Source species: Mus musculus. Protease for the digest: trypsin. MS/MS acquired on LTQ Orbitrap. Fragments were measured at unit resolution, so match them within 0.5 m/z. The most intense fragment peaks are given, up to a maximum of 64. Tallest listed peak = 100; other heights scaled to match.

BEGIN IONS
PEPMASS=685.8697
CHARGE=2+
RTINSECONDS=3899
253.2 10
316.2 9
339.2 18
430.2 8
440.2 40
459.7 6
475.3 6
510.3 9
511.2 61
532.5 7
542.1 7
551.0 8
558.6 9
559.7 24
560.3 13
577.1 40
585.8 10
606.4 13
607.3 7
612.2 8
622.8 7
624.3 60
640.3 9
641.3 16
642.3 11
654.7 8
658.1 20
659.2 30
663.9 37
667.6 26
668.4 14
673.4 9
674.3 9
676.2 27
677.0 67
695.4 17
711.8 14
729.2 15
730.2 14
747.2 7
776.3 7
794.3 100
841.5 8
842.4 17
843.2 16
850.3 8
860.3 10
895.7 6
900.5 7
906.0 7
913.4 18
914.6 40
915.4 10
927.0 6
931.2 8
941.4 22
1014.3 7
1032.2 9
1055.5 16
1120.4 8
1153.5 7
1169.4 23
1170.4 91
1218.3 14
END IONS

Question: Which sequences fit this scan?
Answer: TVDNFVALATGEK[+6.0201]
Match confidence: 0.99
Close rivals: nothing close

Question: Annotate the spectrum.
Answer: b3 (316.2), y3 (339.2), b4 (430.2), y4 (440.2), y5 (511.2), b5 (577.1), y11^2 (585.8), y6 (624.3), b6-NH3 (659.2), b6 (676.2), parent-H2O^2 (677.0), y7 (695.4), b7-H2O (729.2), b7 (747.2), y8-H2O (776.3), y8 (794.3), b8-H2O (842.4), b8 (860.3), b9-H2O (913.4), y9 (941.4), b10-H2O (1014.3), y10 (1055.5), y11-NH3 (1153.5), y11 (1170.4)